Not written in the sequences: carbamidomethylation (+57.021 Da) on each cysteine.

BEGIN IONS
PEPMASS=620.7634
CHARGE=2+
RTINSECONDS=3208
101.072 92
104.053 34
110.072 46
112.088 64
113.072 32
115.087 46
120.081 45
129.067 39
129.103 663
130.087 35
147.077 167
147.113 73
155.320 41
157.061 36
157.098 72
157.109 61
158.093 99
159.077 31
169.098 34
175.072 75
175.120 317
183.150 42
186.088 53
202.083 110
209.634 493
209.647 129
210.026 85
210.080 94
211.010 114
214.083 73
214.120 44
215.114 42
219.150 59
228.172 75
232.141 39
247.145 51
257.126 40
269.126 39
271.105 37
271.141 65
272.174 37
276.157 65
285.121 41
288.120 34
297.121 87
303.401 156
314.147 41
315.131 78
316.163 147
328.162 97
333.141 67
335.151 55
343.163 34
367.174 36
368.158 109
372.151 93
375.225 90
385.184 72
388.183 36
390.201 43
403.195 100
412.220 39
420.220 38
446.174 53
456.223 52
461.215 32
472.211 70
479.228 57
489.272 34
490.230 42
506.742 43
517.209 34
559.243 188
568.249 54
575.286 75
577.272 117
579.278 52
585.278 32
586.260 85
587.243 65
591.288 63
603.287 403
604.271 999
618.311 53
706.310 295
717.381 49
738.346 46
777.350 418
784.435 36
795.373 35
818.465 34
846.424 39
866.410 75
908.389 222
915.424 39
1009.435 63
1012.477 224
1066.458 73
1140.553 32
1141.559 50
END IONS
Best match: SSGTMAFSHCR
Confidence in the match: confident
Chemical formula: C49H77N17O17S2 | Calculated monoisotopic mass: 1239.5125 Da | Error: -0.2 ppm | Explained intensity: 28% | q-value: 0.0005
Labelled peaks: 175.120 [y1] | 335.151 [y2] | 472.211 [y3] | 559.243 [y4] | 706.310 [y5] | 777.350 [y6] | 908.389 [y7] | 1009.435 [y8] | 1066.458 [y9] | 175.072 [b2] | 333.141 [b4] | 157.109 [y1-H2O] | 158.093 [y1-NH3] | 568.249 [y10-H2O++] | 157.061 [b2-H2O] | 214.083 [b3-H2O] | 315.131 [b4-H2O] | 446.174 [b5-H2O] | 517.209 [b6-H2O] | 147.077 [a2] | 104.053 [M immonium] | 110.072 [H immonium] | 112.088 [R-NH3 immonium] | 120.081 [F immonium]

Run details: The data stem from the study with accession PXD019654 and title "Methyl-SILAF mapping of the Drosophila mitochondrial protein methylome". The specimen is from Drosophila melanogaster. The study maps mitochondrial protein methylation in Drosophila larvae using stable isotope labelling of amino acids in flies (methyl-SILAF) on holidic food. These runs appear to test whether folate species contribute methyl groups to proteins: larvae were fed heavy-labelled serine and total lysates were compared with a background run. The digest was prepared with trypsin. Fragmentation mode: HCD.